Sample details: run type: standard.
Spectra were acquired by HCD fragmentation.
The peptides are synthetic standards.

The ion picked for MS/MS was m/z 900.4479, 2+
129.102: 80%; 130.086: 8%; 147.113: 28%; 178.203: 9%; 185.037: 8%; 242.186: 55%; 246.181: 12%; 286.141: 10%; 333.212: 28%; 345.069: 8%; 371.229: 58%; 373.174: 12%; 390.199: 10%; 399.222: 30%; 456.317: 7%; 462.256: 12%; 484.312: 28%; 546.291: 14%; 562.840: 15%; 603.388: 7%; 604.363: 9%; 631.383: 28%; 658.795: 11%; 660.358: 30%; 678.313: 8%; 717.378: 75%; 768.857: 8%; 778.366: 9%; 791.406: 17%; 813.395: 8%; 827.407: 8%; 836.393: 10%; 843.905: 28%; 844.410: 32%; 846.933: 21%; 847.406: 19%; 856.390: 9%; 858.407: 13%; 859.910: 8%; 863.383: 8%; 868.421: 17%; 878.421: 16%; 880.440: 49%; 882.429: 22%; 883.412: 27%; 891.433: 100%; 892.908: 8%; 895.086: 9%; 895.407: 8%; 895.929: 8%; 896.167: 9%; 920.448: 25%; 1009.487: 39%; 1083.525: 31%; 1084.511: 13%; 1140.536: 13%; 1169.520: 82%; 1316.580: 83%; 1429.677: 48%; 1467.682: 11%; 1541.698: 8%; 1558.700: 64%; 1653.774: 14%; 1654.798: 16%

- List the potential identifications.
  LKELFC[+57.0215]EYGPTESVK (99%)

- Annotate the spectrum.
  y1 147.113, y2 246.181, y3 333.212, y4 462.256, y6 660.358, y7 717.378, y8 880.440, y9 1009.487, y10 1169.520, y11 1316.580, y11++ 658.795, y12 1429.677, y13 1558.700, y14++ 843.905, b2 242.186, b3 371.229, b4 484.312, b5 631.383, b6 791.406, b7 920.448, b8 1083.525, b9 1140.536, b12 1467.682, b14 1653.774, b14++ 827.407, y1-H2O 129.102, y1-NH3 130.086, y13-NH3 1541.698, b13-H2O++ 768.857, a4 456.317, a5 603.388, p-H2O++ 891.433, y14++ M+1 844.410

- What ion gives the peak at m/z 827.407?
  The peak at m/z 827.407 is b14++: the first 14 residues (LKELFCEYGPTESV), charge 2+.

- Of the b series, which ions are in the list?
  b2, b3, b4, b5, b6, b7, b8, b9, b12 and b14.